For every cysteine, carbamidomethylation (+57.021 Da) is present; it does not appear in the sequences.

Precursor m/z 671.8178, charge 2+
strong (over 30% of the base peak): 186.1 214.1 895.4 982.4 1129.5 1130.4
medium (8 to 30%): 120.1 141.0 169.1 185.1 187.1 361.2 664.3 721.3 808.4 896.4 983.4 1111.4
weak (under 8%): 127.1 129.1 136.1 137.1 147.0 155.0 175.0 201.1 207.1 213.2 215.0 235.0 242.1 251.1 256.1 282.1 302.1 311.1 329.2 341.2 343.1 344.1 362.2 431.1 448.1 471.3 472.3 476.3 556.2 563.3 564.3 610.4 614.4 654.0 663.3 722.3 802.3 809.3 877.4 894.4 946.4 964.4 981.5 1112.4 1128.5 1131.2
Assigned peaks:
185.1	y1
242.1	y2
329.2	y3
476.3	y4
563.3	y5
664.3	y6
721.3	y7
808.4	y8
895.4	y9
982.4	y10
1129.5	y11
214.1	b2
361.2	b3
311.1	y3-H2O
877.4	y9-H2O
964.4	y10-H2O
343.1	b3-H2O
344.1	b3-NH3
431.1	b4-NH3
186.1	a2
120.1	immonium F
362.2	b3 isotope
564.3	y5 isotope
722.3	y7 isotope
809.3	y8 isotope
896.4	y9 isotope
983.4	y10 isotope
1130.4	y11 isotope
Peptide matches: {"NVFSSSGTSFSGR(+10)": "high, 99%"}
Elemental formula: C50[13C]6H85N13[15N]4O21 | Calculated mass: 1341.6189 Da | Precursor error: +1.6 ppm | Explained intensity: 74% | Protein match: Nuclear pore complex protein Nup153 (NUP153, P49790) | Stretches of unproven order: N1-V2

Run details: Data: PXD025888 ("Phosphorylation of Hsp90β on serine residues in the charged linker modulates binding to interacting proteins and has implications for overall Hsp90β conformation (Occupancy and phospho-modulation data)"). Origin (species): Homo sapiens. Run on Orbitrap Fusion. Fragments were measured at unit resolution, so match them within 0.5 m/z.